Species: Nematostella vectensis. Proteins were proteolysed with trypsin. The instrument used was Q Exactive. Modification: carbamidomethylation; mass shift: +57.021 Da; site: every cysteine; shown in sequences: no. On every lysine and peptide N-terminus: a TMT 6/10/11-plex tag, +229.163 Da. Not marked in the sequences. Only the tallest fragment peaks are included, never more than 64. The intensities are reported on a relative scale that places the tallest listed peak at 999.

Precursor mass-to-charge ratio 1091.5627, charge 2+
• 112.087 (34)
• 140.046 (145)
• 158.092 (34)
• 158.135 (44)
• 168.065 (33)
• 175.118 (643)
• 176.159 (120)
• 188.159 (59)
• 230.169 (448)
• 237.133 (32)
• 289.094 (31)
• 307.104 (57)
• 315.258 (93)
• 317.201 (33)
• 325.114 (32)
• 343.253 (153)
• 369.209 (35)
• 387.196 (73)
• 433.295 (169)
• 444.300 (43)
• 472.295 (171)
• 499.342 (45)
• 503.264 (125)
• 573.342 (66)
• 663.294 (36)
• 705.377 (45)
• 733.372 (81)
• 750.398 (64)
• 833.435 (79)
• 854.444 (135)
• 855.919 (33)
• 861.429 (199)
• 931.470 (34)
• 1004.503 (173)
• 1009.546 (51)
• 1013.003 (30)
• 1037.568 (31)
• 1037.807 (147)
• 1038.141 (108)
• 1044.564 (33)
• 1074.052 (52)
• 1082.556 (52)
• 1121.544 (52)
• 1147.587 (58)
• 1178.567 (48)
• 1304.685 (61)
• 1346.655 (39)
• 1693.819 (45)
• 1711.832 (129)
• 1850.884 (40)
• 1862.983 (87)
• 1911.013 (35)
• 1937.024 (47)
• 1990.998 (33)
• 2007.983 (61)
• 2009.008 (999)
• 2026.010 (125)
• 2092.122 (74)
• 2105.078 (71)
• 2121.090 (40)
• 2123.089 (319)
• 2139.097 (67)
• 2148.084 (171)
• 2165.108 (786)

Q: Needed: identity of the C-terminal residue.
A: Arginine, symbol R.

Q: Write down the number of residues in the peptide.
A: It has 17 residues.

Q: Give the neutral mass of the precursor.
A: 2181.111 Da = 2 × (m/z − 1.00728).

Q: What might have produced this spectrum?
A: LETCQPYGPAPVPRPDR
P(correct): 99%

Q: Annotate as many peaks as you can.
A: 112.087 -> imm R-NH3, 158.092 -> y1-NH3, 175.118 -> y1, 230.169 -> whole tag, 315.258 -> a1, 343.253 -> b1, 387.196 -> y3, 444.300 -> a2, 472.295 -> b2, 573.342 -> b3, 705.377 -> a4, 733.372 -> b4, 833.435 -> a5, 855.919 -> y15++, 861.429 -> b5, 1004.503 -> b16++, 1082.556 -> p-H2O++, 1121.544 -> b7, 1178.567 -> b8, 1346.655 -> b10

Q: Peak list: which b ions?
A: b1, b2, b3, b4, b5, b7, b8, b10 and b16.

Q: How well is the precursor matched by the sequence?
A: Expected m/z 1091.5675; deviation -4.4 ppm.

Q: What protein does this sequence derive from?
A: Uncharacterized protein (NEMVEDRAFT_v1g246962, A7SRM2), residues 163 to 179.